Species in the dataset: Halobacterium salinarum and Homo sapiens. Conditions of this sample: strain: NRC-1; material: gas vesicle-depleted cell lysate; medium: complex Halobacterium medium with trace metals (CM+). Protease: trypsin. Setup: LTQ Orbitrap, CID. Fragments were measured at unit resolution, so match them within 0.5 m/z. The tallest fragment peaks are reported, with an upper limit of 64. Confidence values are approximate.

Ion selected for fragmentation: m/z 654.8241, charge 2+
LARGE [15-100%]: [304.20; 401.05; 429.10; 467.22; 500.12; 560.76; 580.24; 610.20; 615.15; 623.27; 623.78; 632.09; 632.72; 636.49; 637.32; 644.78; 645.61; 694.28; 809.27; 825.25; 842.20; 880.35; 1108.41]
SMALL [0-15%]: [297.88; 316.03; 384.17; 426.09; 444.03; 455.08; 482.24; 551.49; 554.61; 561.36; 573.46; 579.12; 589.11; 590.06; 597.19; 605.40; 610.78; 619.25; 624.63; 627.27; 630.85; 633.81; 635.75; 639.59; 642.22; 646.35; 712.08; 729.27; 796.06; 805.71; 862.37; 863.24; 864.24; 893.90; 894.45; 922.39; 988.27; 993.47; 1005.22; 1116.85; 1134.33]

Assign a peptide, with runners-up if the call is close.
{"VTDLADNLYER": "secure"}

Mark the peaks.
304.20: y2, 316.03: b3, 429.10: b4, 467.22: y3, 482.24: b5-18, 500.12: b5, 554.61: y9(2+), 580.24: y4, 597.19: b6-18, 605.40: y10(2+), 615.15: b6, 645.61: precursor-18(2+), 694.28: y5, 729.27: b7, 809.27: y6, 825.25: b8-17, 842.20: b8, 862.37: y7-18, 880.35: y7, 993.47: y8, 1108.41: y9, 1134.33: b10

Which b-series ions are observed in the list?
b3, b4, b5, b6, b7, b8 and b10.

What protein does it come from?
Uncharacterized protein (VNG_0604H, Q9HRP4, Halobacterium salinarum), residues 13 to 23.

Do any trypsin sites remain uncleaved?
Zero.